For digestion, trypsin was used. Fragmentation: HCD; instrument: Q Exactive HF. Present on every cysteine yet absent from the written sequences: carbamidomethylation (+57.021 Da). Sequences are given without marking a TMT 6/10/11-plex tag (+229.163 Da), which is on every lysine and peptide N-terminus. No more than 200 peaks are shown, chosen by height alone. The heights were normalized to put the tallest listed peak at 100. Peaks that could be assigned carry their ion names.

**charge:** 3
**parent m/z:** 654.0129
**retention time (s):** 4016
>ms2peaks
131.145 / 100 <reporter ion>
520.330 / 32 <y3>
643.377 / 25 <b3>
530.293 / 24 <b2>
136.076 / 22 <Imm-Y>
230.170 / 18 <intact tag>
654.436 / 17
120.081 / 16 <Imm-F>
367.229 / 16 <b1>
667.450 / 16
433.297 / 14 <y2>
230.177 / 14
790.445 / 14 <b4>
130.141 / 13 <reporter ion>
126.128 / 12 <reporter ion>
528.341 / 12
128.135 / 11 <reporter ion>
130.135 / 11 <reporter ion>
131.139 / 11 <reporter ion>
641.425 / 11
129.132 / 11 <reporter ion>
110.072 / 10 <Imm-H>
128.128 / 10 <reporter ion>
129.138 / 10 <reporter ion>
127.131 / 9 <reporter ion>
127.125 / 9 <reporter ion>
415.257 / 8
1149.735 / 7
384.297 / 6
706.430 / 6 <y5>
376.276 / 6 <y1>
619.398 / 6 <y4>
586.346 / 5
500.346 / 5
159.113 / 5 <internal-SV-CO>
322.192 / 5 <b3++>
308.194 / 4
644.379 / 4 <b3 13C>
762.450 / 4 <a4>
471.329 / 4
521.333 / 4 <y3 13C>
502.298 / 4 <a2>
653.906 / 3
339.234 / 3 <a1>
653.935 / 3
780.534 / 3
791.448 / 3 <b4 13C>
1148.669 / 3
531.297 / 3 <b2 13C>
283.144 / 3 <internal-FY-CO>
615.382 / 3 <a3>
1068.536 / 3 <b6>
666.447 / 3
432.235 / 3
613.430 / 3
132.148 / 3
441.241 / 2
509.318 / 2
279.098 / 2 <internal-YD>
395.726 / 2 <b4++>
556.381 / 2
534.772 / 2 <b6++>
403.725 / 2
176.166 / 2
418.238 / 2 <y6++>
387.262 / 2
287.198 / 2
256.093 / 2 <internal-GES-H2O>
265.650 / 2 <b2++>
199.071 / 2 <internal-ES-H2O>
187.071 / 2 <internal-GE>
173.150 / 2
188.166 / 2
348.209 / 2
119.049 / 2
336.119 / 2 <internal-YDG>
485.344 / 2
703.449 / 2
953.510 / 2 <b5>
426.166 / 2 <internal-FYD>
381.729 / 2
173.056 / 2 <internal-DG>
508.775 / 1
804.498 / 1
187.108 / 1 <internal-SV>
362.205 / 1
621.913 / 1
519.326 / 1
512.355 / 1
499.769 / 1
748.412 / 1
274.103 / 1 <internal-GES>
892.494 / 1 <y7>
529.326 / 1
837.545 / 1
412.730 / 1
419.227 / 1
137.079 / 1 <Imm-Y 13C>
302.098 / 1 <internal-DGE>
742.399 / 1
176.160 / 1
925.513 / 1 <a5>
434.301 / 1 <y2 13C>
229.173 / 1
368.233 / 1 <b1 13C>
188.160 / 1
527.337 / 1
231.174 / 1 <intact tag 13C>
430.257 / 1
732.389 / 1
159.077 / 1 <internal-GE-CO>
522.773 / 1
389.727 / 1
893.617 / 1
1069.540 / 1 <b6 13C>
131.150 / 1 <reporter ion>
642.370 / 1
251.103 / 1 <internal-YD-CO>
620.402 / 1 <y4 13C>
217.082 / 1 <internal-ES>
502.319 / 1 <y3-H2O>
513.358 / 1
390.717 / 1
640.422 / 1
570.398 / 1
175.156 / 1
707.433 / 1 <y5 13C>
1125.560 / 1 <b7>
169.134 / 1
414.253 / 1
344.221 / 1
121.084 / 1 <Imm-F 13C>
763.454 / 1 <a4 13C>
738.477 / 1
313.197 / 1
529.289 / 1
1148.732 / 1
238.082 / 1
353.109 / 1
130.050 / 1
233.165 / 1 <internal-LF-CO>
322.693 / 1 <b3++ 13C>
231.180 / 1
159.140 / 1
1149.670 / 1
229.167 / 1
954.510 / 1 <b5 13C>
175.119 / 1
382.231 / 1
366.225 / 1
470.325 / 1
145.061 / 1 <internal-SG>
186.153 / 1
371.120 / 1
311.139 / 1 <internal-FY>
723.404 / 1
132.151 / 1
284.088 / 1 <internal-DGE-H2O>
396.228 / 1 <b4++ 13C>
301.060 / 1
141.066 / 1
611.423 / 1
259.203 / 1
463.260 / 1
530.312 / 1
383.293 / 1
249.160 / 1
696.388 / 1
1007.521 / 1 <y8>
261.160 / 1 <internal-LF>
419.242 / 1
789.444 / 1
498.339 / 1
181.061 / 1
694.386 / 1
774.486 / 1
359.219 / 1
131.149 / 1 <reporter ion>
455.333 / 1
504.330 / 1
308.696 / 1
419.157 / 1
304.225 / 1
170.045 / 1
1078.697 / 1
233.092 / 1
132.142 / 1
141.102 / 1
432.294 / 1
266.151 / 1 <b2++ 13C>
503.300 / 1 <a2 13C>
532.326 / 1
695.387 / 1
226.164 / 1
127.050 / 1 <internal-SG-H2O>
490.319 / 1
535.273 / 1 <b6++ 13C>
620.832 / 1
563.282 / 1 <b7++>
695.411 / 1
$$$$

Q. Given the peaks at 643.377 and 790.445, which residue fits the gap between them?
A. A difference of 147.068 is observed; it matches phenylalanine (F), residue mass 147.068.

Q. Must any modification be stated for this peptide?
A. Negative.

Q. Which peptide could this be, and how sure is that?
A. HYLFYDGESVSGK
Assignment confidence: confident